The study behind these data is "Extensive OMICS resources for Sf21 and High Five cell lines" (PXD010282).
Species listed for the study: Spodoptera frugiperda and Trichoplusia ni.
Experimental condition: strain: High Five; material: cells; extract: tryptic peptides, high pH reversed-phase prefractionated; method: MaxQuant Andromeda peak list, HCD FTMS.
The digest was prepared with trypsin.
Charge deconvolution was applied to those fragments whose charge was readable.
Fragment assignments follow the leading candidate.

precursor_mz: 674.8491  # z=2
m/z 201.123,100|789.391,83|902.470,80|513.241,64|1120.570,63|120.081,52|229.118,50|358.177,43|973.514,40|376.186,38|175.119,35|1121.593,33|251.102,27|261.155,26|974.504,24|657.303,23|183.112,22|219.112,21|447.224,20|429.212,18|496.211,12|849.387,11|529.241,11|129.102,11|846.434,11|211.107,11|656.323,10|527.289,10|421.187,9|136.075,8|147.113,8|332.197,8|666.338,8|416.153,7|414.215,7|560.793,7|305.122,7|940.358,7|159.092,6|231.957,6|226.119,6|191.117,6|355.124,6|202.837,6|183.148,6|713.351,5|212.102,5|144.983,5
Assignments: y1 = 147.113; y2 = 261.155; y4 = 513.241; y6 = 789.391; y7 = 902.470; y9 = 1120.570; y9^2 = 560.793; b2 = 229.118; b3 = 376.186; b4 = 447.224; b8 = 973.514; y1-18 = 129.102; y4-17 = 496.211; b2-18 = 211.107; b3-18 = 358.177; b4-18 = 429.212; a2 = 201.123; prec-17^2 = 666.338; int(FA-28) = 191.117; int(FA) = 219.112; int(FAL) = 332.197; int(LYH) = 414.215; int(YHD) = 416.153; int(LYHD) = 529.241; immonium F = 120.081; immonium Y = 136.075
Candidate sequences:
#1 EVFALLYHDNK, 99%
Chemical formula: C63H93N15O18 | Calculated monoisotopic mass: 1347.6823 Da | Precursor mass error: +1.0 ppm | Matched intensity: 74%